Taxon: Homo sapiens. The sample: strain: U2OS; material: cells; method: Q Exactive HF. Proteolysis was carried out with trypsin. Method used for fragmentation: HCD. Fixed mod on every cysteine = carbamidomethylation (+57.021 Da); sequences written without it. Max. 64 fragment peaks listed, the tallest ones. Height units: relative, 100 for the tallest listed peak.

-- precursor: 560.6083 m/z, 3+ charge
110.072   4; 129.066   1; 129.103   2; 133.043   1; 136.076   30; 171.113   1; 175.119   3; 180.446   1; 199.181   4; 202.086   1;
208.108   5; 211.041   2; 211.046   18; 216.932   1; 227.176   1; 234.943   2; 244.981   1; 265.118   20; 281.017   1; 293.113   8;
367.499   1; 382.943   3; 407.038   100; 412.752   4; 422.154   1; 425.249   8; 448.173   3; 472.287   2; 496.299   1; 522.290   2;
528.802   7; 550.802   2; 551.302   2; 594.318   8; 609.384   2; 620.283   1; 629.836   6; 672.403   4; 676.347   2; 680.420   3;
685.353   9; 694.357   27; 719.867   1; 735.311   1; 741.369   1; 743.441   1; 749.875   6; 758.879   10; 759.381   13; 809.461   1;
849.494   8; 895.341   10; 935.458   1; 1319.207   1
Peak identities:
mz,ion
110.072,imm H
136.076,imm Y
175.119,y1
265.118,a2
293.113,b2
422.154,b3
496.299,y4
522.290,y9++
550.802,y10++
551.302,y10++ isotope
594.318,y11++
609.384,y5
629.836,y12++
680.420,y6
685.353,y13-H2O++
694.357,y13++
749.875,y14-H2O++
758.879,y14++
759.381,y14++ isotope
809.461,y7
Best match: YEEASGPHEALAHLR
Estimated probability: 0.99
Next best: none
Modifications: none
Share of listed intensity explained: 44%
Bond coverage: 11 of 14
Protein match: Zinc finger and SCAN domain-containing protein 22 (ZSCAN22, P10073)
Location: 57-71
Measured neutral mass: 1678.803 Da
Order not shown by the fragments: P7-H8, A12-L14